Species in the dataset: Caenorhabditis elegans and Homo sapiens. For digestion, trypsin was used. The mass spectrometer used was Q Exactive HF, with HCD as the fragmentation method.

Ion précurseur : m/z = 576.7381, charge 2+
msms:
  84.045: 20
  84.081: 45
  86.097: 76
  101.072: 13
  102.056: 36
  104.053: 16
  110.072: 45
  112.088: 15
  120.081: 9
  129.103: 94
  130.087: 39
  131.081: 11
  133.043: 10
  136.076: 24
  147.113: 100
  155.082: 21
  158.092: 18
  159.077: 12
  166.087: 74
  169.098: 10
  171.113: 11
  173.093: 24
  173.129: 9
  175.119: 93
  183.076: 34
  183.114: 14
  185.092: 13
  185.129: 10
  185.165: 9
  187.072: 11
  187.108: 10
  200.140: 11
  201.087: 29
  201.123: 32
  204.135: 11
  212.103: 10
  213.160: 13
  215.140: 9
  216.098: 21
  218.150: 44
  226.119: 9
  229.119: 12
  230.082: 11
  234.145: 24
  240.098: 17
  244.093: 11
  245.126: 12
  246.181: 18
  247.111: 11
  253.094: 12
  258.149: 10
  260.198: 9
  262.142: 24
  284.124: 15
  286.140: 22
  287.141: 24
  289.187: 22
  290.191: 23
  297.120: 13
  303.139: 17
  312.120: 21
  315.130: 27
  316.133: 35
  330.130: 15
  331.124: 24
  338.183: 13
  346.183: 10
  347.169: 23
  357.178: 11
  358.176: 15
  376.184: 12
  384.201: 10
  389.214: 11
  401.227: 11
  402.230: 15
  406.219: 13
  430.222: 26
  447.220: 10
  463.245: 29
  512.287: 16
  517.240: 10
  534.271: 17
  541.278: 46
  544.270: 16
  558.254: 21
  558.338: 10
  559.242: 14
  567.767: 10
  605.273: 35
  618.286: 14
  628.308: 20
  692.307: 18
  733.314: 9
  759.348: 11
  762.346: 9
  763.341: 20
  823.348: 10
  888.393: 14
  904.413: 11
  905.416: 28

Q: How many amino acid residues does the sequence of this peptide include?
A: 10 amino acid residues.

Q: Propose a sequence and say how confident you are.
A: EAEMSPGEM[+15.9949]R
Probability: 0.98
Competing matches: n/a

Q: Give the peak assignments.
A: 175.119 = y1+; 605.273 = y5+; 303.139 = y5++; 692.307 = y6+; 823.348 = y7+; 201.087 = b2+; 330.130 = b3+; 158.092 = y1-NH3+; 541.278 = y5-CH4SO+; 628.308 = y6-CH4SO+; 759.348 = y7-CH4SO+; 888.393 = y8-CH4SO+; 183.076 = b2-H2O+; 312.120 = b3-H2O+; 102.056 = a1+; 173.093 = a2+; 84.045 = E-H2O immonium; 104.053 = M immonium; 112.088 = R-NH3 immonium

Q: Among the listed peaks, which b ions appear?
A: b2 and b3.

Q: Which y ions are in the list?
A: y1, y5, y6 and y7.